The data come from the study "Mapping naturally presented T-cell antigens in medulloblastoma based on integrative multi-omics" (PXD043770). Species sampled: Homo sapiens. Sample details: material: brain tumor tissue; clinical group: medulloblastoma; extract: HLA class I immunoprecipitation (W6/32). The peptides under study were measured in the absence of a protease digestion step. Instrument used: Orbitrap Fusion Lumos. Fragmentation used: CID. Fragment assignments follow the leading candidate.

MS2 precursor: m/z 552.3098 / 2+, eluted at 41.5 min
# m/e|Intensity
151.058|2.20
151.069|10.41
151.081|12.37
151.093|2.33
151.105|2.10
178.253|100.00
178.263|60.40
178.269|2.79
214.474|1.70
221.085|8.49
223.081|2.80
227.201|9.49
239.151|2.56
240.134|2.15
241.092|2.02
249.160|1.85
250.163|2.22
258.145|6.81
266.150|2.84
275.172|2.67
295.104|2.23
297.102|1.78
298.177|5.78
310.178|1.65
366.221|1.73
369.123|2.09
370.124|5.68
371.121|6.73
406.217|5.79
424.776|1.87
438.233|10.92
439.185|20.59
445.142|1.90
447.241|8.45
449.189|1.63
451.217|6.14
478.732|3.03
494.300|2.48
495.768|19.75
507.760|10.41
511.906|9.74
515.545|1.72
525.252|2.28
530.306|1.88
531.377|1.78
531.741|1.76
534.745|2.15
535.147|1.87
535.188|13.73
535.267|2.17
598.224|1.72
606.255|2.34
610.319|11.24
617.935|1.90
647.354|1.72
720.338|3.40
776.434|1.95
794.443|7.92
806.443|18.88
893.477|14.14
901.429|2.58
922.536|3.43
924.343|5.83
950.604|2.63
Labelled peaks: b(3)+ (298.177); y(2)+ (310.178); y(3)+ (438.233); y(8)++ (447.241); b(5)+ (494.300); y(9)++ (495.768); y(5)+ (610.319); b(8)-H2O+ (776.434); b(8)+ (794.443); y(7)+ (806.443); y(8)+ (893.477); b(9)+ (922.536)
Best candidate: LPSPVTAQKY, 99%
Elemental formula: C51H82N12O15
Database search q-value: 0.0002
Protein: Elongation factor 2 (EEF2, P13639)
Position in protein: 358-367
Taxon: Homo sapiens
Order not fixed by the main ion series: P4-V5, T6-A7